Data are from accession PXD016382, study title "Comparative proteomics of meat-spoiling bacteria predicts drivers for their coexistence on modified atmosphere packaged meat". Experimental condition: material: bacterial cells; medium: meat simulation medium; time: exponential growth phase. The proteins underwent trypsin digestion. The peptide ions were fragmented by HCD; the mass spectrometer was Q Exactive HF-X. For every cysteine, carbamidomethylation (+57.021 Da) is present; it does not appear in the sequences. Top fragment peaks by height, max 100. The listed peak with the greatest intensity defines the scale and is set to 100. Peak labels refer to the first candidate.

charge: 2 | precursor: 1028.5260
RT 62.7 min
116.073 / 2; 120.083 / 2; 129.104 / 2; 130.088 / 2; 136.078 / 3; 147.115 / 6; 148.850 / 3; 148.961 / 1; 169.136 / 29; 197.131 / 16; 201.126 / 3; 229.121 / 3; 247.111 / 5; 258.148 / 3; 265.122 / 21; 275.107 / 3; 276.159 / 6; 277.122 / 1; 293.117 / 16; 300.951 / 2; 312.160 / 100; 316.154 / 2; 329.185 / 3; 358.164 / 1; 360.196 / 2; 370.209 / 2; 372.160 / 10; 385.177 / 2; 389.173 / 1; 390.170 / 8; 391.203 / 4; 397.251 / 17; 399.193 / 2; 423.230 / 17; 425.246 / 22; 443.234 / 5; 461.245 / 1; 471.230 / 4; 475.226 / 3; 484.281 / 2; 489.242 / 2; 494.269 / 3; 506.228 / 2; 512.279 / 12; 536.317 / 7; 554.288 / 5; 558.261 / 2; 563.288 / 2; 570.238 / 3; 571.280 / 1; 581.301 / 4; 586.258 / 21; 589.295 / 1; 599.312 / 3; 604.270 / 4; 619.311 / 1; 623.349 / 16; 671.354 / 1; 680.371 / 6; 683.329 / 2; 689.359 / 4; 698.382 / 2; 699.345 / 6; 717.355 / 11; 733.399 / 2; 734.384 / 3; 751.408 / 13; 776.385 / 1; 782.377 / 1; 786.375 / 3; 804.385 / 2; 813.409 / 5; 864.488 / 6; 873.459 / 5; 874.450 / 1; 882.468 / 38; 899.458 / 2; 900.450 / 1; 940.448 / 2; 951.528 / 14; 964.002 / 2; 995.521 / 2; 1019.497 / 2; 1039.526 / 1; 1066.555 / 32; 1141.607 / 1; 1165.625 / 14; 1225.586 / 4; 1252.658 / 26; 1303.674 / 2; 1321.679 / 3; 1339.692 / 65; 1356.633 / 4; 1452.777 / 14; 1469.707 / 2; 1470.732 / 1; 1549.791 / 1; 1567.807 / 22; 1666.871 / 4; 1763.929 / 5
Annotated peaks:
- 120.08: F immonium
- 129.10: y1-H2O
- 130.09: y1-NH3
- 136.08: Y immonium
- 147.12: y1
- 169.14: int. PV-CO
- 197.13: int. PV
- 201.13: int. IS
- 229.12: int. DI
- 258.15: y2-H2O
- 265.12: a2
- 275.11: b2-H2O
- 276.16: y2
- 277.12: int. FE
- 293.12: b2
- 312.16: int. PVD
- 316.15: int. DIS
- 329.19: int. SIQ
- 360.20: int. YPV
- 372.16: b3-H2O
- 389.17: int. SSVD
- 390.17: b3
- 423.23: y3
- 425.25: int. PVDI
- 461.25: a4
- 471.23: b4-H2O
- 475.23: int. YPVD
- 489.24: b4
- 512.28: int. PVDIS
- 536.32: y4
- 586.26: b5-H2O
- 599.31: int. PVDISS
- 604.27: b5
- 623.35: y5
- 689.36: a6
- 699.35: b6-H2O
- 717.36: b6
- 733.40: y6-H2O
- 734.38: y6-NH3
- 751.41: y6
- 786.38: b7-H2O
- 804.39: b7
- 864.49: y7
- 873.46: y16-H2O^2
- 882.47: y16^2
- 951.53: y8
- 964.00: y17^2
- 1066.56: y9
- 1165.63: y10
- 1252.66: y11
- 1321.68: y12-H2O
- 1339.69: y12
- 1452.78: y13
- 1549.79: y14-H2O
- 1567.81: y14
- 1666.87: y15
- 1763.93: y16
Proposed sequence: EYPVDISSVDSIQSLFEK
Confidence in the match: 0.99
Monoisotopic mass: 2055.0048 Da | Precursor mass error: +15.9 ppm | Intensity explained: 85% | Bond coverage: 17 of 17 | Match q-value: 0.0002 | Protein: Short chain dehydrogenase (CKN69_00605, A0A5F0MHU1) | Location: 36-53 | Species: Carnobacterium divergens | Order not fixed by the main ion series: none